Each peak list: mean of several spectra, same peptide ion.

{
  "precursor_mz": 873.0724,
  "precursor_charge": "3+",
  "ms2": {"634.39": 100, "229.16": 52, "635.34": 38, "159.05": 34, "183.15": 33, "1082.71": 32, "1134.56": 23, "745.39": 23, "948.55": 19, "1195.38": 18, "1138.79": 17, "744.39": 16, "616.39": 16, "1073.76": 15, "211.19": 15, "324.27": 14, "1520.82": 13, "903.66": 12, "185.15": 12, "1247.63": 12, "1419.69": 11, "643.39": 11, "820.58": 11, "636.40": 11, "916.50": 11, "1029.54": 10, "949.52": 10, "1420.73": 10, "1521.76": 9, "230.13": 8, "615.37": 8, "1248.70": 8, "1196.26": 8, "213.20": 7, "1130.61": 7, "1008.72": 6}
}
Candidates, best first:
* EVLIDGWFHTGDIGEWQPDGSMK, 90%
Modified residues: none
Residues whose order the peaks leave open: E1-V2, I4-H9, G11-D12, G14-E15, W16-Q17, P18-G20, S21-K23
Annotation: y(3)++ = 183.15 | y(6) = 634.39 | y(8) = 948.55 | y(10) = 1134.56 | y(11) = 1247.63 | y(13) = 1419.69 | y(14) = 1520.82 | y(20)++ = 1138.79 | y(21)++ = 1195.38 | b(2) = 229.16 | y(7)-H2O = 744.39 | y(7)-NH3 = 745.39 | y(11)-H2O++ = 615.37 | y(15)-H2O++ = 820.58 | b(2)-H2O = 211.19 | b(3)-H2O = 324.27 | Imm-W = 159.05 | y(6) M+1 = 635.34 | y(8) M+1 = 949.52 | y(11) M+1 = 1248.70 | y(13) M+1 = 1420.73 | y(14) M+1 = 1521.76

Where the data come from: The sample analysed here came from Zea mays. Dissociation method: HCD. Fragment m/z values are accurate only to about 0.5.